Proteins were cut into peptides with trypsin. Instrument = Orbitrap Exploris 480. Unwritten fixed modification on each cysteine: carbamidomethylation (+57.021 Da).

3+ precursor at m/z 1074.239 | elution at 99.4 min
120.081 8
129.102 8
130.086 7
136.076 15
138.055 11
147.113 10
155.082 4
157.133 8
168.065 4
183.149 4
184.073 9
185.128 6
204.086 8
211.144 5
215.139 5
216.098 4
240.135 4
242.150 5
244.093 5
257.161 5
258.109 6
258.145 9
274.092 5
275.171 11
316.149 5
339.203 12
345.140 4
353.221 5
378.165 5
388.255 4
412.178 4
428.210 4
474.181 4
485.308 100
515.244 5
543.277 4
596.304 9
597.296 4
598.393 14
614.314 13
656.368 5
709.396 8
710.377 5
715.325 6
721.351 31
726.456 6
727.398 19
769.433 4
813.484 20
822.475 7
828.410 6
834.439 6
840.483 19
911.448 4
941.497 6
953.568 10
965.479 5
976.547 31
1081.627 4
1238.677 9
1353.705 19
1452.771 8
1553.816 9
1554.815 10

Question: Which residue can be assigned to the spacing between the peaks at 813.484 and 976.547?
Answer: The gap comes to 163.063. The residue that fits is tyrosine (Y), residue mass 163.063.

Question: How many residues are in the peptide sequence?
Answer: 28 residues in total.

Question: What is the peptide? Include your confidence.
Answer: AIDQSVLLLQSEQELTVDYVYSQLPLQK
Assignment confidence: almost certain
Alternative assignments: none

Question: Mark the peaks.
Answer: 129.102 (y1-H2O), 130.086 (y1-NH3), 136.076 (Y immonium), 147.113 (y1), 157.133 (a2), 183.149 (internal-LP-CO), 185.128 (b2), 211.144 (internal-LP), 215.139 (internal-LT), 216.098 (internal-QS), 242.150 (internal-LQ), 244.093 (internal-DQ), 257.161 (y2-H2O), 258.109 (internal-EQ), 258.145 (y2-NH3), 275.171 (y2), 316.149 (internal-TVD), 339.203 (internal-QLP), 345.140 (internal-QSE), 378.165 (internal-VDY), 388.255 (y3), 428.210 (b4), 474.181 (internal-SEQE), 485.308 (y4), 515.244 (b5), 596.304 (b6-H2O), 598.393 (y5), 614.314 (b6), 710.377 (b7-NH3), 726.456 (y6), 727.398 (b7), 813.484 (y7), 822.475 (b8-H2O), 840.483 (b8), 953.568 (b9), 976.547 (y8), 1081.627 (b10), 1238.677 (y10), 1353.705 (y11), 1452.771 (y12), 1553.816 (y13), 1554.815 (y13 M+1)

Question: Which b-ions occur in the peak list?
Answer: b2, b4, b5, b6, b7, b8, b9 and b10.

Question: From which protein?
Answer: Alpha-2-macroglobulin (LOC127362918, A0A8P4G962), residues 598 to 625.

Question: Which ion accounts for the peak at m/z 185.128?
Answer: m/z 185.128 represents b2, namely the first 2 residues (AI), charge 1+.

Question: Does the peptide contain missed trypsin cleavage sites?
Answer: There are none.